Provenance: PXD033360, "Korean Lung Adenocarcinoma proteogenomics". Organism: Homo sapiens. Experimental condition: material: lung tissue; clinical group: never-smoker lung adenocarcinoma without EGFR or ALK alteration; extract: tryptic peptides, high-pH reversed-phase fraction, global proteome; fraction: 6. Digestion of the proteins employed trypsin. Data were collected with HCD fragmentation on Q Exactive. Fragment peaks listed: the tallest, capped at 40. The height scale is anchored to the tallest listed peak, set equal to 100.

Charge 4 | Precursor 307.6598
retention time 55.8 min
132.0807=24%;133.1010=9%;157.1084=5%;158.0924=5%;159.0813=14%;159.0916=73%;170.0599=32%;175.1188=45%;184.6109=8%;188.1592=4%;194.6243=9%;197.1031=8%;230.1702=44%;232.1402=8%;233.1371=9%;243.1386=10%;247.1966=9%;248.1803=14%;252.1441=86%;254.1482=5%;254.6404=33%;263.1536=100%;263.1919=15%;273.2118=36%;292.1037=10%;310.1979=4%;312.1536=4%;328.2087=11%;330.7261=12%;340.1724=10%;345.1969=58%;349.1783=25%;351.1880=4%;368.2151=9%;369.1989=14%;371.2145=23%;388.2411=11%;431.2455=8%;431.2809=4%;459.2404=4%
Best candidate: [TMT6plex]-DWGDHGRR
Reliability: 98%
Elemental formula: C49[13C]4H79N18[15N]O15
Mass error: -0.5 ppm
Explained intensity: 55%
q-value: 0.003
Neutral mass: 1226.610 Da
Marked peaks:
y1-H2O 157.1084
y1-NH3 158.0924
imm W 159.0916
y1 175.1188
y3^2 194.6243
tag ion 230.1702
y4-NH3^2 254.6404
y4^2 263.1536
y5-NH3^2 312.1536
y6-H2O^2 340.1724
b1 345.1969
y6^2 349.1783
int. HGR 351.1880
y3-NH3 371.2145
y3 388.2411